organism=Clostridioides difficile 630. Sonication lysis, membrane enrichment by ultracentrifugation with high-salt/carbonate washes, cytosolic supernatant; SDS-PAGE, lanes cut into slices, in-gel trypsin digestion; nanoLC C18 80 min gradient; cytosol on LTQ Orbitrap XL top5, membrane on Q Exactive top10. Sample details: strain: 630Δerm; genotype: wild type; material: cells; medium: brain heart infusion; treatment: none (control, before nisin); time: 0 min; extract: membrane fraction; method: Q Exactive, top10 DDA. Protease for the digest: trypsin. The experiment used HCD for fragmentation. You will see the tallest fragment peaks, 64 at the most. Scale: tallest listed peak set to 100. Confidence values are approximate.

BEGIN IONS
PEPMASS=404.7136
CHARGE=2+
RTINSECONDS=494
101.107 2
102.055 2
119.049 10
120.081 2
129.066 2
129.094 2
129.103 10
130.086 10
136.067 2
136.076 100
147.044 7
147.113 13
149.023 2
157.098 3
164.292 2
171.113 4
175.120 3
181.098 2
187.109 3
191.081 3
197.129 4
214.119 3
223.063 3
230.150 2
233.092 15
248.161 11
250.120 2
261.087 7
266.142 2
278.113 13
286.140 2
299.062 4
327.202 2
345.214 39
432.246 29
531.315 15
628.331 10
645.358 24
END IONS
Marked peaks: 147.11 y1; 248.16 y2; 345.21 y3; 432.25 y4; 531.32 y5; 645.36 y6; 278.11 b2; 129.10 y1-H2O; 130.09 y1-NH3; 230.15 y2-H2O; 327.20 y3-H2O; 628.33 y6-NH3; 261.09 b2-NH3; 250.12 a2; 187.11 internal VS; 214.12 internal NV; 286.14 internal SPT; 101.11 imm K; 136.08 imm Y
First choice: YNVSPTK, probability 99%
Molecular formula: C36H57N9O12 | Monoisotopic mass: 807.4127 Da | Bonds covered: 6 of 6 | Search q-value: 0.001 | Species: Clostridioides difficile